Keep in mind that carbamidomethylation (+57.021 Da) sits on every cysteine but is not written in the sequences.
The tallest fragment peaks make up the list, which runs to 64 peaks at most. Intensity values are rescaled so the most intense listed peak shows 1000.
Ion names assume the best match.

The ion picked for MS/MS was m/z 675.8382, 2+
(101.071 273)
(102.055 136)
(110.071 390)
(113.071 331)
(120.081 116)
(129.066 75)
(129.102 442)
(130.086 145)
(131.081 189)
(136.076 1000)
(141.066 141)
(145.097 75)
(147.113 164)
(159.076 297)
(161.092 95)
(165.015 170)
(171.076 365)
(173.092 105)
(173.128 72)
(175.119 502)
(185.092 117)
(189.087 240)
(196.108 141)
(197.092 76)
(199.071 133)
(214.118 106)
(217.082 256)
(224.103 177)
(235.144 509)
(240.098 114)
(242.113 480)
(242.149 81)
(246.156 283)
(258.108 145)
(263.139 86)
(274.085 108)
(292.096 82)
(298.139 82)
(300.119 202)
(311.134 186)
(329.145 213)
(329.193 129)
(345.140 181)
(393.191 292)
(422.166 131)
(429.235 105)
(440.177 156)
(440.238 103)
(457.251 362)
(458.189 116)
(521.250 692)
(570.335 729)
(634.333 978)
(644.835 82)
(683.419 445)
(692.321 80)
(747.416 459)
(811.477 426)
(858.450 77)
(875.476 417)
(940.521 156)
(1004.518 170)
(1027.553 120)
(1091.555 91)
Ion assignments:
m/z 101.071: imm. Q
m/z 102.055: imm. E
m/z 131.081: a2
m/z 141.066: b2-H2O
m/z 159.076: b2
m/z 175.119: y1
m/z 242.113: b3-H2O
m/z 246.156: y2
m/z 329.145: b4-H2O
m/z 329.193: y3-CH4SO
m/z 345.140: SEQ internal
m/z 393.191: y3
m/z 457.251: y4-CH4SO
m/z 458.189: b5-H2O
m/z 521.250: y4
m/z 570.335: y5-CH4SO
m/z 634.333: y5
m/z 683.419: y6-CH4SO
m/z 747.416: y6
m/z 811.477: y7-CH4SO
m/z 858.450: y7-NH3
m/z 875.476: y7
m/z 940.521: y8-CH4SO
m/z 1004.518: y8
m/z 1027.553: y9-CH4SO
m/z 1091.555: y9
Proposed sequence: GTTSEQIIQM(ox)AR
Chance of being right: 99%
Also possible: none in contention
PTMs: oxidation on M10
Calculated mass: 1349.6609 Da
Precursor error: +0.7 ppm
Cleavages seen: 10 of 11
Protein match: Amidophosphoribosyltransferase (purF, B6EIX1)
Residues: 371-382
Species: Aliivibrio salmonicida
Observed mass: 1349.662 Da

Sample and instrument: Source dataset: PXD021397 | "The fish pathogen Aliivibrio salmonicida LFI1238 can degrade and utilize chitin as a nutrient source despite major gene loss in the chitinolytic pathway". Organism(s): Aliivibrio salmonicida LFI1238. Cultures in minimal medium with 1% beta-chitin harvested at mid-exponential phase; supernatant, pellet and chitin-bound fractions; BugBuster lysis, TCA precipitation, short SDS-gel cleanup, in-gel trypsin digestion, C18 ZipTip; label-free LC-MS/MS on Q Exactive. Sample conditions: strain: LFI1238; medium: minimal medium with 1% beta-chitin as sole carbon source; time: mid-exponential phase. Proteins were proteolysed with trypsin. Acquisition details: instrument Q Exactive, fragmentation HCD.